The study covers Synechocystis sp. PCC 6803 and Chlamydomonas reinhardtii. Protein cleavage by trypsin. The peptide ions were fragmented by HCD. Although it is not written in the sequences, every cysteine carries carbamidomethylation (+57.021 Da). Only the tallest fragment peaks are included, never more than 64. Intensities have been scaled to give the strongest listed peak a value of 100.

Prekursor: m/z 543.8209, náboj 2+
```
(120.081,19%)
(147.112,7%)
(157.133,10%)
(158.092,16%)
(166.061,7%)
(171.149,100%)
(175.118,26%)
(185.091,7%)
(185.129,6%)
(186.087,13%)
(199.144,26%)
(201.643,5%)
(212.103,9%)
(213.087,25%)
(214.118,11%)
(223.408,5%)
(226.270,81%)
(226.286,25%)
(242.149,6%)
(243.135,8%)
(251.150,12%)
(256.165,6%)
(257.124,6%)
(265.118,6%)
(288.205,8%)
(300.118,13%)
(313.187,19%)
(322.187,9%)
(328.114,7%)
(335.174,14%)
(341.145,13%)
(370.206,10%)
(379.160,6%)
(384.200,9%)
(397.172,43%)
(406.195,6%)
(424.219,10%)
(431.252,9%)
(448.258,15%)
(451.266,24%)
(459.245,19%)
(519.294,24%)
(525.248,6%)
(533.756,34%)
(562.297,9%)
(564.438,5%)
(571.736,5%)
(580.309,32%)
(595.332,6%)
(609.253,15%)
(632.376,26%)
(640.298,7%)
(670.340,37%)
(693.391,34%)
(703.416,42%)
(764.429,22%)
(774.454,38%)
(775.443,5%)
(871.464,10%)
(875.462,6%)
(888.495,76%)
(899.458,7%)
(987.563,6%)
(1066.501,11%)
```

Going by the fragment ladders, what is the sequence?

The precursor sits at m/z 543.8209 with charge 2+, so the neutral mass is 1085.627 Da.

In the y series, reading runs from the C-terminus and begins at water plus a proton (19.018):
y1 147.112: +128.094 = K
y3 335.174: +188.062 = tentatively G + M, or S + T, order unknown
y4 448.258: +113.084 = L/I
y5 519.294: +71.036 = A
y6 632.376: +113.082 = L/I
y7 703.416: +71.040 = A
y8 774.454: +71.038 = A
y9 888.495: +114.041 = N
y10 987.563: +99.068 = V
Delta mass, final y ion to intact peptide (MH+): 99.07 = V

b ladder as read from the N-terminus, with a proton (1.007) as the base:
b2 199.144: +198.137 = a gap consistent with V + V
b3 313.187: +114.043 = N

The steps fix VVNAALAL{188.062}K, where a mass stands for residues that they leave open. L is written for L/I.

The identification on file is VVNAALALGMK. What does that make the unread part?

GM accounts for the 188.062 gap (calc. 188.062).
Calculated mass 1085.627 Da; observed 1085.627 Da.

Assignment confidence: confident
Interpreted peaks:
147.112	y1
171.149	a2
199.144	b2
242.149	int. ALG
256.165	int. AAL
257.124	int. NAA
313.187	b3
335.174	y3
370.206	int. NAAL
448.258	y4
519.294	y5
632.376	y6
703.416	y7
774.454	y8
871.464	y9-NH3
888.495	y9
987.563	y10